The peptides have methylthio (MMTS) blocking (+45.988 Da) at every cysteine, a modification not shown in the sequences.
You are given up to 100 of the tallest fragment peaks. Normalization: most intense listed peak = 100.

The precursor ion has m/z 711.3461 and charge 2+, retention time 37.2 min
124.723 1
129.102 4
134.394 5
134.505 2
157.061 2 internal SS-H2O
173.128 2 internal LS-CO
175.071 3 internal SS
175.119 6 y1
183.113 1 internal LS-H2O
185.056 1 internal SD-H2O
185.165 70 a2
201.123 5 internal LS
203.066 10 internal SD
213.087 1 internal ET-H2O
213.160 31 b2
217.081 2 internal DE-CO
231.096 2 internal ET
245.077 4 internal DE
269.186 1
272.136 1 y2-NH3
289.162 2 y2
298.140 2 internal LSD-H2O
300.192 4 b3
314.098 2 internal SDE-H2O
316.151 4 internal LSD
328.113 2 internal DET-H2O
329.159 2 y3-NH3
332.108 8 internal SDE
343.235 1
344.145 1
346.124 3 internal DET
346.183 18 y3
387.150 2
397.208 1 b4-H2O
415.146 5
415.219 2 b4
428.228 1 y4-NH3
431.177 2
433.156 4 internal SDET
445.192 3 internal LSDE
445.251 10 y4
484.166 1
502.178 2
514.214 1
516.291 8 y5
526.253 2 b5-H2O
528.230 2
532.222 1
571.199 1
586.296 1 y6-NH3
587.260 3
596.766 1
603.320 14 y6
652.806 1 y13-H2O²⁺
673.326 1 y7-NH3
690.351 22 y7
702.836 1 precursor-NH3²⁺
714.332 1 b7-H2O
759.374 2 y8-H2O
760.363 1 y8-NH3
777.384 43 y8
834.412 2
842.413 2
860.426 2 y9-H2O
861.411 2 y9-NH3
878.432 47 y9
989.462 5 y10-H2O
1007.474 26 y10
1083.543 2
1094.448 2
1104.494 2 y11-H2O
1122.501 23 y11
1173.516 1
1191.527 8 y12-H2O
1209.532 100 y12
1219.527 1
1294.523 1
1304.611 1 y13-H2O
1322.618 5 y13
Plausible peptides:
1) VLSDETSSSAVGNR (prob. 0.99)
PTMs: none; Chemical formula: C56H96N18O25; Calculated monoisotopic mass: 1420.6794 Da; Mass error: -1.2 ppm; Matched intensity: 92%; Bonds covered: 13 of 13; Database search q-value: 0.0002; Organism: Marchantia polymorpha; Specificity: one end was not made by the enzyme; Stretches of unproven order: none

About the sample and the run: The sample is from Marchantia polymorpha. The proteins underwent trypsin digestion. Instrument: Orbitrap Exploris 480, HCD.